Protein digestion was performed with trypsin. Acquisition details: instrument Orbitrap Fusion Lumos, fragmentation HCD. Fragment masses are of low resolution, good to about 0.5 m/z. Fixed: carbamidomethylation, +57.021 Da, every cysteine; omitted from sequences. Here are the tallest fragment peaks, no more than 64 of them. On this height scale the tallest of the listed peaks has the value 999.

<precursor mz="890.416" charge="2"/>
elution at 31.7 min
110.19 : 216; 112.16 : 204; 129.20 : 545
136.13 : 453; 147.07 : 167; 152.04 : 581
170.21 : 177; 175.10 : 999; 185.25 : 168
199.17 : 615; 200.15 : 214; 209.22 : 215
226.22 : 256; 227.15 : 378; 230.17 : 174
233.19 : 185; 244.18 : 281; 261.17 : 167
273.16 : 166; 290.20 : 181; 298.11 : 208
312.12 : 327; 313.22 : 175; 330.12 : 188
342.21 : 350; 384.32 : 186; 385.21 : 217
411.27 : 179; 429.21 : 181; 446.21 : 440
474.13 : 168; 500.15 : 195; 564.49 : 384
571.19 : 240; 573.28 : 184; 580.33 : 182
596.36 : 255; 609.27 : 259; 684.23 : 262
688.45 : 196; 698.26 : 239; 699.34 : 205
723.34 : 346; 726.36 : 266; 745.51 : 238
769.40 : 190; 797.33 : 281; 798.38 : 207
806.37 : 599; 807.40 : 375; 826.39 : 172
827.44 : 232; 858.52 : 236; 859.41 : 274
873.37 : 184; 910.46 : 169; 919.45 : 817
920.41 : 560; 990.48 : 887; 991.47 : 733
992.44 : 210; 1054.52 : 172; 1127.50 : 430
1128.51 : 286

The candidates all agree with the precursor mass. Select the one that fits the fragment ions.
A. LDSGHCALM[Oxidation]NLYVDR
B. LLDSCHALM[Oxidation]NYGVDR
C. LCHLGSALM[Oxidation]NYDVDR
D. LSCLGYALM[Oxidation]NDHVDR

LLDSCHALM[Oxidation]NYGVDR (B).

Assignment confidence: high
Assigned peaks:
imm(H): 110.19
imm(Y): 136.13
y1: 175.10
a2: 199.17
b2-H2O: 209.22
b2: 227.15
y2: 290.20
b3: 342.21
b4-H2O: 411.27
b4: 429.21
y4: 446.21
b5-H2O: 571.19
y10++: 596.36
y5: 609.27
a6: 698.26
y6: 723.34
b6: 726.36
b7: 797.33
b8: 910.46
y9: 1054.52